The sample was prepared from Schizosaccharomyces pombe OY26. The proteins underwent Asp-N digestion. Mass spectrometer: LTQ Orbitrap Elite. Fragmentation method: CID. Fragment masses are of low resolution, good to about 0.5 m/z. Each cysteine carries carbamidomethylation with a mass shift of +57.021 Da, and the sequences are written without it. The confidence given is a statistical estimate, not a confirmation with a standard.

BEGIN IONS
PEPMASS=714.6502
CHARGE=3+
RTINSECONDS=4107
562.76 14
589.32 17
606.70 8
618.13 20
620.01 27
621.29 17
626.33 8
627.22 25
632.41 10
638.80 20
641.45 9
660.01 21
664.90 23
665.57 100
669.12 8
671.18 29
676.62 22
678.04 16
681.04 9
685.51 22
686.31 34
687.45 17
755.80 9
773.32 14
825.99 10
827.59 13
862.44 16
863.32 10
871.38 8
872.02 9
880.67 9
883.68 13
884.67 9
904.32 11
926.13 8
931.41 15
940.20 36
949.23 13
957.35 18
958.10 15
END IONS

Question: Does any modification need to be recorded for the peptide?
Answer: No modifications to list.

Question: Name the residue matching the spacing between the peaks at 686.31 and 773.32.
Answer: The two peaks differ by 87.01; this matches serine (S), residue mass 87.03.

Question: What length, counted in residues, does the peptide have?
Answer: Residue count: 18.

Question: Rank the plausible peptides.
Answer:
- DIFNGRKYEDMSPSTHNM, 99%

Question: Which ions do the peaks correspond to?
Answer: 589.32 = y5; 620.01 = b10^2+; 669.12 = y6-NH3; 685.51 = b11^2+; 686.31 = y6; 687.45 = y6 iso1; 773.32 = y7; 871.38 = b15^2+; 904.32 = y8; 940.20 = b16^2+; 957.35 = y16^2+